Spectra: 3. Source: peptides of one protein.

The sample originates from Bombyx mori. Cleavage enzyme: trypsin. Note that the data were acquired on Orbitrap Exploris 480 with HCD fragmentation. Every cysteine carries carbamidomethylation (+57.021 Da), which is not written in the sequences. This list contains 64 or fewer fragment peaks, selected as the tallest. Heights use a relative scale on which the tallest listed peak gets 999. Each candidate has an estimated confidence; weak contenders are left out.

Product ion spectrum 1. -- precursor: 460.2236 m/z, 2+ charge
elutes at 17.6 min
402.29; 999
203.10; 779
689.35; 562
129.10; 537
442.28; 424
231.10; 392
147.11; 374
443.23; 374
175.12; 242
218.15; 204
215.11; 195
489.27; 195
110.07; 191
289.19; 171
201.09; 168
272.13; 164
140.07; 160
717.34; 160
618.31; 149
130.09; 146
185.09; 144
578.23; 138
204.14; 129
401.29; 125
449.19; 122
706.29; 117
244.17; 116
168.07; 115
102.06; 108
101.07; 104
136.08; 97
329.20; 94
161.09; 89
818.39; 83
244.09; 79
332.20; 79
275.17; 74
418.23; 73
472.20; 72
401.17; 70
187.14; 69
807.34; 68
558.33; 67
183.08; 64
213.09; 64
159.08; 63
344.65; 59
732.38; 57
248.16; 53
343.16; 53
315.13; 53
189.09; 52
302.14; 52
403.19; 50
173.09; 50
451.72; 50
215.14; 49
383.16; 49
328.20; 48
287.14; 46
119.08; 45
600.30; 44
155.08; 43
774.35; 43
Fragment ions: 102.06 = imm. E | 129.10 = y1-H2O | 130.09 = y1-NH3 | 147.11 = y1 | 203.10 = a2 | 213.09 = b2-H2O | 218.15 = y2 | 231.10 = b2 | 272.13 = int(AEA) | 289.19 = y3 | 302.14 = b3 | 343.16 = int(AEAA) | 401.17 = int(EAEA) | 418.23 = y4 | 489.27 = y5 | 600.30 = y6-H2O | 618.31 = y6 | 689.35 = y7 | 818.39 = y8
Call: TEAEAEAAK
Assignment confidence: near certain

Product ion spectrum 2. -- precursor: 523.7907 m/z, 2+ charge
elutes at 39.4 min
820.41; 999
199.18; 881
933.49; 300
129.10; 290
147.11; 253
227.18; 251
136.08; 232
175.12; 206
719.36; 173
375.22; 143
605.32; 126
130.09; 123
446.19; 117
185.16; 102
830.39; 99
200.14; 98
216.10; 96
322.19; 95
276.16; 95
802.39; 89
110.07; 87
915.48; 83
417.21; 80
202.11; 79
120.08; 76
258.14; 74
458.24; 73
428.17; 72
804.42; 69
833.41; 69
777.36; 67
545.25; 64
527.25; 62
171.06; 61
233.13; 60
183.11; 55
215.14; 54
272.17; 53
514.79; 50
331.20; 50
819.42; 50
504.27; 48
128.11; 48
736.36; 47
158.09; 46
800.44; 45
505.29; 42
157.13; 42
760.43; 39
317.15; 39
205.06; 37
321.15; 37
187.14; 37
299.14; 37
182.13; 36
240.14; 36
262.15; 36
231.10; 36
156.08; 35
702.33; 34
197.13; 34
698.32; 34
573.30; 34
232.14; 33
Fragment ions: 129.10 = y1-H2O | 130.09 = y1-NH3 | 147.11 = y1 | 187.14 = int(LT-CO) | 197.13 = int(LT-H2O) | 199.18 = a2 | 215.14 = int(LT) | 216.10 = int(TN) | 227.18 = b2 | 231.10 = int(TE) | 258.14 = y2-H2O | 276.16 = y2 | 299.14 = int(TNT-H2O) | 317.15 = int(TNT) | 375.22 = y3 | 446.19 = int(TNTE) | 458.24 = y8-H2O^2 | 504.27 = y4 | 514.79 = prec-H2O^2 | 605.32 = y5 | 702.33 = y6-NH3 | 719.36 = y6 | 802.39 = y7-H2O | 820.41 = y7 | 915.48 = y8-H2O | 933.49 = y8
Call: ILTNTEVEK
Assignment confidence: near certain

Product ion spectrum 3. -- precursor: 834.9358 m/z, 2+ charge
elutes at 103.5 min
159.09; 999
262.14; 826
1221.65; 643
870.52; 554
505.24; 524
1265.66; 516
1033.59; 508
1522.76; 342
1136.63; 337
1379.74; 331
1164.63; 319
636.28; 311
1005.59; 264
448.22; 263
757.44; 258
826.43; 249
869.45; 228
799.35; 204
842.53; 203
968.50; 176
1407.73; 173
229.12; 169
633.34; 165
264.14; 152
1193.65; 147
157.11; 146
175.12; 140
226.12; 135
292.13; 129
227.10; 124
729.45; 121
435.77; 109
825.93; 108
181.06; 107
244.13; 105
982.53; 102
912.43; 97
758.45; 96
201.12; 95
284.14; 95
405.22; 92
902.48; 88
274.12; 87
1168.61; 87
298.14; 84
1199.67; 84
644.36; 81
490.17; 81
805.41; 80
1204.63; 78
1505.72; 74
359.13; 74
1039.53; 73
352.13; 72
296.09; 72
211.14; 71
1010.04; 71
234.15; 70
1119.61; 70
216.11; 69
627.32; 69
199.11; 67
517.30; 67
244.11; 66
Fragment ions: 159.09 = imm. W | 201.12 = int(SI) | 216.11 = int(GW-CO) | 244.11 = int(GW) | 244.13 = y2-H2O | 262.14 = y2 | 352.13 = int(YMG) | 359.13 = int(GWD) | 435.77 = b8^2 | 448.22 = y3 | 490.17 = int(MGWD) | 505.24 = y4 | 517.30 = b9^2 | 627.32 = b6-NH3 | 636.28 = y5 | 644.36 = b6 | 729.45 = a7 | 757.44 = b7 | 799.35 = y6 | 825.93 = prec-H2O^2 | 826.43 = prec-NH3^2 | 842.53 = a8 | 870.52 = b8 | 912.43 = y7 | 1005.59 = a9 | 1033.59 = b9 | 1136.63 = a10 | 1164.63 = b10 | 1193.65 = a11 | 1204.63 = b11-NH3 | 1221.65 = b11 | 1379.74 = a12 | 1407.73 = b12 | 1505.72 = b13-NH3 | 1522.76 = b13
Call: RPFGVSILYMGWDK
Assignment confidence: near certain

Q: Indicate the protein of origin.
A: Proteasome subunit alpha type (A0A8R2M533).

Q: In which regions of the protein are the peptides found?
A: RPFGVSILYMGWDK (128-141), ILTNTEVEK (227-235), TEAEAEAAK (243-251).

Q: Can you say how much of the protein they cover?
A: 12% (32 of 257 residues).